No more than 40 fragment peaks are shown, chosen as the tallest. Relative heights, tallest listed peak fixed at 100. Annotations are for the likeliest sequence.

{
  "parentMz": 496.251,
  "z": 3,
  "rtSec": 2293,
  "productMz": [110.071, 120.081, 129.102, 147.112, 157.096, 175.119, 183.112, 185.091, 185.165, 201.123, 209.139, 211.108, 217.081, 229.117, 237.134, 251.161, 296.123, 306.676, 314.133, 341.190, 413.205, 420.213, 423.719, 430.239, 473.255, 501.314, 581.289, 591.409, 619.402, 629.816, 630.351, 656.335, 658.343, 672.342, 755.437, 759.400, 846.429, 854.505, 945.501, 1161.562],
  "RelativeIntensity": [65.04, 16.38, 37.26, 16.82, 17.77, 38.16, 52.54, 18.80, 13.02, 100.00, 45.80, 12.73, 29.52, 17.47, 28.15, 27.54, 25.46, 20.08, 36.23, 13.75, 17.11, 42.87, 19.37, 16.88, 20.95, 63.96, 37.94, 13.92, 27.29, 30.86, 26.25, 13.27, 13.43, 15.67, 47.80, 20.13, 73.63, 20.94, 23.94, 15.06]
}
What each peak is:
  175.119 y1
  501.314 y4
  251.161 y4^2+
  630.351 y5
  759.400 y6
  846.429 y7
  423.719 y7^2+
  945.501 y8
  473.255 y8^2+
  1161.562 y10
  581.289 y10^2+
  629.816 y11^2+
  420.213 y11^3+
  229.117 b2
  413.205 b4
  306.676 y5-18^2+
  211.108 b2-18
  201.123 a2
  157.096 PS-28 internal
  185.091 PS internal
  217.081 SE internal
  296.123 PSE-18 internal
  314.133 PSE internal
Suggested sequence: EVPSEVSEEPTKR
Assignment confidence: very strong, 99%
Modified residues: none | Elemental formula: C62H103N17O25 | Monoisotopic mass: 1485.7311 Da | Intensity explained: 62% | Backbone bonds with an ion: 9 of 12 | Protein's organism: Mus musculus | Residues whose order the peaks leave open: E1-V2, P10-K12

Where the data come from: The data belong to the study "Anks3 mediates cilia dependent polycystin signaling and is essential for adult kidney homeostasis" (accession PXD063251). In terms of species, the sample is from Mus musculus. Protease used: trypsin. Which instrument? Q Exactive Plus.